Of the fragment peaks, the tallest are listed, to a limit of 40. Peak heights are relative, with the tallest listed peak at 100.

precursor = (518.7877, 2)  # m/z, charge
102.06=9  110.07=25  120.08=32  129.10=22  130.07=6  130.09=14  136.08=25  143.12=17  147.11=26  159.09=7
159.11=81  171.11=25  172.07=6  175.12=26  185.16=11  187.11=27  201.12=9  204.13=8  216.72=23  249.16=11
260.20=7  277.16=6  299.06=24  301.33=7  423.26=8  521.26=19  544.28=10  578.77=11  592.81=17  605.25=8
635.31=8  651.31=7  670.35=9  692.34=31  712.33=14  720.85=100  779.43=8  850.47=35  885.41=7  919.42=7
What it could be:
* SVANLEYLK [confident]
Molecular formula: C47H77N11O15
Matched intensity: 35%
Bond coverage: 5 of 8
Protein's organism: Mus musculus
Precursor neutral mass: 1035.561 Da
Stretches of unproven order: S1-V2, N4-E6
Peak assignments: a2+ = 159.11, y7+ = 850.47, b2+ = 187.11, y1+ = 147.11, Imm-Y = 136.08, y1-H2O+ = 129.10, y1-NH3+ = 130.09, Imm-E = 102.06, y3+ = 423.26, y6+ = 779.43, y2+ = 260.20

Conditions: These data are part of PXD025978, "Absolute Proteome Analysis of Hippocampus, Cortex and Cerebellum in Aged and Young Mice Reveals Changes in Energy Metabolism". The sample was taken from Mus musculus. Sample conditions: strain: C57BL/10J; extract: SDS lysate, MED FASP LysC and trypsin digest. Cleavage enzyme: trypsin. Mass spectrometer Q Exactive HF, fragmentation HCD.